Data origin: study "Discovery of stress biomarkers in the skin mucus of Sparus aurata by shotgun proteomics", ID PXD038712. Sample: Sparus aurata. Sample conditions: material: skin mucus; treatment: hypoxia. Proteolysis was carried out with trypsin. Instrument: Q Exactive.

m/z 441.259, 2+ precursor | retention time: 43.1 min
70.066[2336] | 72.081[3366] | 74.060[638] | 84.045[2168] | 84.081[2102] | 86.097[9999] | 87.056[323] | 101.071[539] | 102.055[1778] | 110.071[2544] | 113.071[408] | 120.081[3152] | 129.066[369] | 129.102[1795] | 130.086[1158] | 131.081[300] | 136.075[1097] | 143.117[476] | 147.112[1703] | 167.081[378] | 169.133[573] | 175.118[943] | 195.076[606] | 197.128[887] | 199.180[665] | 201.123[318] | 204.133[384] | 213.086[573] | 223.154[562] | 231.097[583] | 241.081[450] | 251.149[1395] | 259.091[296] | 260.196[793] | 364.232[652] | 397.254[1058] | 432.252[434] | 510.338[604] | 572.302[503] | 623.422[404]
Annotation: E-H2O immonium (84.05), K-NH3 immonium (84.08), L/I immonium (86.10), a1 (102.06), H immonium (110.07), y1-H2O (129.10), y1-NH3 (130.09), y1 (147.11), int IH-CO (223.15), a2 (231.10), b2-H2O (241.08), int IH (251.15), b2 (259.09), y2 (260.20), int LIH (364.23), y3 (397.25), precursor-H2O²⁺ (432.25), y4 (510.34), y5 (623.42)
Proposed peptide: EELIHLK
ID confidence: fair
Alternative assignments: EELLHIK - speculative
The sequence fits with Ile and with Leu.
Neutral mass: 880.503 Da